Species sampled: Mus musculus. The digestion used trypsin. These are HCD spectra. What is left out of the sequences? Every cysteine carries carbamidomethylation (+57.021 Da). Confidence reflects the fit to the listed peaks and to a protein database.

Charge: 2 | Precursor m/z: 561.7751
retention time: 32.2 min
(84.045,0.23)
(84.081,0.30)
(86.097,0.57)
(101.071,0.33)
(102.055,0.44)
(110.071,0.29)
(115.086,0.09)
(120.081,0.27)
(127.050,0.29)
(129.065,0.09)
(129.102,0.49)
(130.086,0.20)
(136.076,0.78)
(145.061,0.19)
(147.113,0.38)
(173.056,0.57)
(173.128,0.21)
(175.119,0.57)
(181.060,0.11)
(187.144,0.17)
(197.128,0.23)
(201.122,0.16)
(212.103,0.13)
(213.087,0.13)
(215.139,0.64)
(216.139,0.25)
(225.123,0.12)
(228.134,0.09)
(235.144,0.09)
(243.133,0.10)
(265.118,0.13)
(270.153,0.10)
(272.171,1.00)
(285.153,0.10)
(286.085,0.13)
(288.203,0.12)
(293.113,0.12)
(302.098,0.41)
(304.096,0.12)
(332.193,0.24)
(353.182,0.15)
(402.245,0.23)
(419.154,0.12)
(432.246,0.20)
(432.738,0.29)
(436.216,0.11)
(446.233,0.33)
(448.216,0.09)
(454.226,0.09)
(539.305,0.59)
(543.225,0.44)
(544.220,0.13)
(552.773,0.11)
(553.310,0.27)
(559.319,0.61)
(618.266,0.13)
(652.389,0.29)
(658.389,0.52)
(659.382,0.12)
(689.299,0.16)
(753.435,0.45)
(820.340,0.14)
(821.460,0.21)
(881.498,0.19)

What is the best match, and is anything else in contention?
#1 GDEYVINGQK, probability 99%

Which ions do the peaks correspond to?
84.045	imm. E-H2O
84.081	imm. K-NH3
86.097	imm. L/I
101.071	imm. Q
102.055	imm. E
129.102	y1-H2O
130.086	y1-NH3
136.076	imm. Y
145.061	a2
147.113	y1
173.056	b2
285.153	ING internal
302.098	b3
332.193	y3
446.233	y4
552.773	precursor-H2O^2
559.319	y5
658.389	y6
Another precursor seems to contribute: ELQTLHNLR (2+, m/z 562.31): y1 175.119, b2 243.133, y2 288.203, y3 402.245, y4 539.305, y5 652.389, y6 753.435, y7 881.498